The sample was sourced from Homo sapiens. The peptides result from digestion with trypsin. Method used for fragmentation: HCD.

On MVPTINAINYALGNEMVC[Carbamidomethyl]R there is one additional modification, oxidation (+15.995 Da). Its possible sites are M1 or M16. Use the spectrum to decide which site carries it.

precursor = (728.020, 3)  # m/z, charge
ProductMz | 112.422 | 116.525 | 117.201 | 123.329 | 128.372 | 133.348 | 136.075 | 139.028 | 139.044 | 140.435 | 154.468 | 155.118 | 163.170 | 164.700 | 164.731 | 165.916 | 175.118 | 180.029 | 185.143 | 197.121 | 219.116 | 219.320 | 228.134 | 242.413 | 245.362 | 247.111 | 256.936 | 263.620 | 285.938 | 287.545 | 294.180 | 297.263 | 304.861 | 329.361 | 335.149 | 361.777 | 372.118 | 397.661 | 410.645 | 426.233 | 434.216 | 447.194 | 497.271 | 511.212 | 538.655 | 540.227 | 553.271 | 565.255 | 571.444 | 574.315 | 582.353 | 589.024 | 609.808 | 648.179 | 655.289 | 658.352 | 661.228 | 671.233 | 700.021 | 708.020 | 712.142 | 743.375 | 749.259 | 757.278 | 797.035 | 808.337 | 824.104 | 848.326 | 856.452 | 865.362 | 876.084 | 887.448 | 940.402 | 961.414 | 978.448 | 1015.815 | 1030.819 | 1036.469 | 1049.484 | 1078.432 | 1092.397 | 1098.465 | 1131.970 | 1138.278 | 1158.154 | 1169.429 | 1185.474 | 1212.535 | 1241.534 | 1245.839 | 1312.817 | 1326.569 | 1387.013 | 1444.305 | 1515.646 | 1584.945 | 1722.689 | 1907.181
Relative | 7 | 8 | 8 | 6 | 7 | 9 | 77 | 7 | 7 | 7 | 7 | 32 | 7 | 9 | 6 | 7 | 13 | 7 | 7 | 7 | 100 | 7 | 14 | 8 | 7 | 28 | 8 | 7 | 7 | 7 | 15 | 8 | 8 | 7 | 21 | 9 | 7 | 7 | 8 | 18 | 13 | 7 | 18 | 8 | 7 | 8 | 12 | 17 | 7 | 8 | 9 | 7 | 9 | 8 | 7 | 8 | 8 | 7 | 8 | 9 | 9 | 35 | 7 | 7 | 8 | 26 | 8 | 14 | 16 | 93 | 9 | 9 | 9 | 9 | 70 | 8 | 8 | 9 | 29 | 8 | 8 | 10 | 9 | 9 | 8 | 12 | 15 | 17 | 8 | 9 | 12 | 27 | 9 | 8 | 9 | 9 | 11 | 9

The modification sits at M1, so the peptide is M[Oxidation]VPTINAINYALGNEMVC[Carbamidomethyl]R. Supporting ion data: b(7) at 743.375, y(7) at 865.362 and y(8) at 978.448. Fit: M1, not M16.

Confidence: 99%
Marked peaks: a(2) = 219.116; y(7) = 865.362; imm(Y) = 136.075; y(8) = 978.448; b(7) = 743.375; y(9) = 1049.484; b(2) = 247.111; y(11) = 1326.569; y(6) = 808.337; y(2) = 335.149; int PTINA = 497.271; int PTIN = 426.233; y(4) = 565.255; y(10) = 1212.535; b(8) = 856.452; int IN = 228.134; y(7)-NH3 = 848.326; y(3) = 434.216; y(1) = 175.118; y(8)-NH3 = 961.414; y(11)-NH3++ = 655.289